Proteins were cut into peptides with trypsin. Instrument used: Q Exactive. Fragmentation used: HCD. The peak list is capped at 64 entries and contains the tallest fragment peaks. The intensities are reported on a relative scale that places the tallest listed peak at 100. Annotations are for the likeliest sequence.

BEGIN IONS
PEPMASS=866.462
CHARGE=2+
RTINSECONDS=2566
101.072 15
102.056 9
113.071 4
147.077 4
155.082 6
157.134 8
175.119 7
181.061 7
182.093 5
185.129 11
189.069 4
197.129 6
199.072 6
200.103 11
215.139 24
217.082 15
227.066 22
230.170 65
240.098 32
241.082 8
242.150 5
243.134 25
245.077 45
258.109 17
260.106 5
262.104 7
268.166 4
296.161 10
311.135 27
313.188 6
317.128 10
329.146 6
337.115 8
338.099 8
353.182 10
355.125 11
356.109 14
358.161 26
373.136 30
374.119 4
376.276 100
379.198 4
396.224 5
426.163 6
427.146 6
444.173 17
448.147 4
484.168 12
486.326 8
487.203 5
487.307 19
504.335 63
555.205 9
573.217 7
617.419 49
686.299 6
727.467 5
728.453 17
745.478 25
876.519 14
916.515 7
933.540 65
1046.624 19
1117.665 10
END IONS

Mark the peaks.
376.28 = y1 +K[+229.1629], 504.34 = y2 +Q, 617.42 = y3 +L, 745.48 = y4 +Q, 876.52 = y5 +M, 933.54 = y6 +G, 1046.62 = y7 +L, 1117.67 = y8 +A, 243.13 = b2 +IE, 358.16 = b3 +D, 487.20 = b4 +E, 686.30 = b6 +QA, 486.33 = y2-18, 487.31 = y2-17, 727.47 = y4-18, 728.45 = y4-17, 916.52 = y6-17, 215.14 = a2, 157.13 = int(AL-28), 185.13 = int(AL), 189.07 = int(GM), 200.10 = int(QA), 217.08 = int(ED-28), 227.07 = int(ED-18), 240.10 = int(EQ-18), 242.15 = int(QL), 245.08 = int(ED), 258.11 = int(EQ), 260.11 = int(MQ), 311.14 = int(EQA-18), 313.19 = int(QAL), 317.13 = int(GMQ), 329.15 = int(EQA), 355.13 = int(DEQ-18), 356.11 = int(EDE-18), 373.14 = int(DEQ), 374.12 = int(EDE), 444.17 = int(DEQA), 101.07 = imm. Q, 102.06 = imm. E, 230.17 = tag ion

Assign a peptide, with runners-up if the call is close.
{"IEDEQALGMQLQK[+229.1629]": 0.99}

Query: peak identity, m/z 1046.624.
m/z 1046.624 is due to y7, that is, the last 7 residues (LGMQLQK), charge 1+.